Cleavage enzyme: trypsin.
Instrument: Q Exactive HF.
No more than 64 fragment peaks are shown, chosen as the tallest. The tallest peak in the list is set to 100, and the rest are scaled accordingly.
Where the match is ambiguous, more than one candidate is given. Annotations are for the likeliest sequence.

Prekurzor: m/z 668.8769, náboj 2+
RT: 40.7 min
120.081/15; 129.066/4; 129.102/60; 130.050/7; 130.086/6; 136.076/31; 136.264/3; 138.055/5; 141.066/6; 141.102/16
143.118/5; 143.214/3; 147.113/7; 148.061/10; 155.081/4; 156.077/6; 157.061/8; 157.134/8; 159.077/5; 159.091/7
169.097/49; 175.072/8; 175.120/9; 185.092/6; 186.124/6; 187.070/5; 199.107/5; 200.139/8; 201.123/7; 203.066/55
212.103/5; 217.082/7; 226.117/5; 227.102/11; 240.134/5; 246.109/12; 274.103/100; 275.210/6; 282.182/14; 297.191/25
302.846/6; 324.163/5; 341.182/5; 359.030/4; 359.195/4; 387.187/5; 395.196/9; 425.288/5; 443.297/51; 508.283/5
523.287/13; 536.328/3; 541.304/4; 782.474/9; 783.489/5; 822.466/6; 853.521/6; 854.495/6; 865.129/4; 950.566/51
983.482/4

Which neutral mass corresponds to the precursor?
1335.739 Da, obtained as 2 × (m/z − 1.00728).

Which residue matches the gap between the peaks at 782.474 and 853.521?
The gap is 71.047, which matches alanine (A), residue mass 71.037.

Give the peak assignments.
- y1-H2O, 129.10
- y1-NH3, 130.09
- int(PA-CO), 141.10
- y1, 147.11
- int(DA-CO), 159.08
- int(PA), 169.10
- a2, 175.07
- int(DA), 187.07
- int(PE-CO), 199.11
- int(AK), 200.14
- b2, 203.07
- int(PE), 227.10
- a3, 246.11
- b3, 274.10
- y2, 275.21
- int(ALP), 282.18
- int(PAK), 297.19
- a4, 359.20
- b4, 387.19
- int(PEPA), 395.20
- y4-H2O, 425.29
- y4, 443.30
- int(PEPAK), 523.29
- y7, 782.47
- y8, 853.52
- y9, 950.57

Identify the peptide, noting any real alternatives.
SDALPAIPEPAKK
Probability: 99%
Other contenders: -

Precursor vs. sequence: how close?
Using the theoretical m/z of 668.8772, one obtains an error of -0.4 ppm.

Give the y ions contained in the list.
y1, y2, y4, y7, y8 and y9.

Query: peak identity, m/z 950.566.
m/z 950.566 is y9: the last 9 residues (PAIPEPAKK), charge 1+.